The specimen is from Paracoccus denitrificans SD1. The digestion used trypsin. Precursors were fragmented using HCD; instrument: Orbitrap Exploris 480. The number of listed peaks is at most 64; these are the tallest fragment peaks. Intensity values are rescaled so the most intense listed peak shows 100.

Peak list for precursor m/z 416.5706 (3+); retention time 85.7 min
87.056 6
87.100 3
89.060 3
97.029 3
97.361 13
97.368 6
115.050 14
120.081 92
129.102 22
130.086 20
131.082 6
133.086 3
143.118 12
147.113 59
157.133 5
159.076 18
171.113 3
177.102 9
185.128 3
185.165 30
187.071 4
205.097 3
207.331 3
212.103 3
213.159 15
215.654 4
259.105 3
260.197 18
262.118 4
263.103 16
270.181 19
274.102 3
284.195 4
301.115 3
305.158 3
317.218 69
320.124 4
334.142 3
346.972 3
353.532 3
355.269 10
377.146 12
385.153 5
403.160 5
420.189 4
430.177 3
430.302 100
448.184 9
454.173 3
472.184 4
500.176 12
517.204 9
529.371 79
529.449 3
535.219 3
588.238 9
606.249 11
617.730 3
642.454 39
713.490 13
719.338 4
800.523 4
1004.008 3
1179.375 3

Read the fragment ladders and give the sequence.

Precursor m/z 416.5706, charge 3+, neutral mass 1246.690 Da.

y-ion ladder, read starting at the C-terminus, from H2O plus a proton (19.018):
y1 147.113: +128.095 = K
y2 260.197: +113.084 = L/I
y3 317.218: +57.021 = G
y4 430.302: +113.084 = L/I
y5 529.371: +99.069 = V
y6 642.454: +113.083 = L/I
y7 713.490: +71.036 = A
y8 800.523: +87.033 = S
What remains between the final y ion and the whole peptide (MH+)? 447.17 = a gap, left open

b-ion ladder, read starting at the N-terminus, from a single proton (1.007):
b 115.050: +114.043 = maybe N, or G + G
b 262.118: +147.068 = F
b 377.146: +115.028 = D
b 448.184: +71.038 = A
b 535.219: +87.035 = S
b 606.249: +71.030 = A
b 719.338: +113.089 = L/I

That gives <gap 114.043>FDASALVLGLK; these steps do not settle the rest. Any L could be I.

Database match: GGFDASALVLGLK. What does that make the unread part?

GG weighs 114.043, for the gap of 114.043.
Calculated mass 1246.692 Da; observed 1246.690 Da.

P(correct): 99%
Fragment annotation: 87.056 [a2+]; 115.050 [b2+]; 120.081 [F immonium]; 129.102 [y1-H2O+]; 130.086 [y1-NH3+]; 131.082 [AS-CO internal]; 143.118 [LG-CO internal]; 147.113 [y1+]; 157.133 [AL-CO internal]; 159.076 [AS internal]; 171.113 [LG internal]; 177.102 [GF-CO internal]; 185.128 [AL internal]; 185.165 [LV-CO internal]; 187.071 [DA internal]; 205.097 [GF internal]; 213.159 [LV internal]; 215.654 [y4++]; 260.197 [y2+]; 262.118 [b3+]; 263.103 [FD internal]; 270.181 [VLG internal]; 274.102 [DAS internal]; 284.195 [ALV internal]; 317.218 [y3+]; 320.124 [GFD internal]; 334.142 [FDA internal]; 377.146 [b4+]; 420.189 [a5+]; 430.177 [b5-H2O+]; 430.302 [y4+]; 448.184 [b5+]; 517.204 [b6-H2O+]; 529.371 [y5+]; 535.219 [b6+]; 588.238 [b7-H2O+]; 606.249 [b7+]; 642.454 [y6+]; 713.490 [y7+]; 719.338 [b8+]; 800.523 [y8+]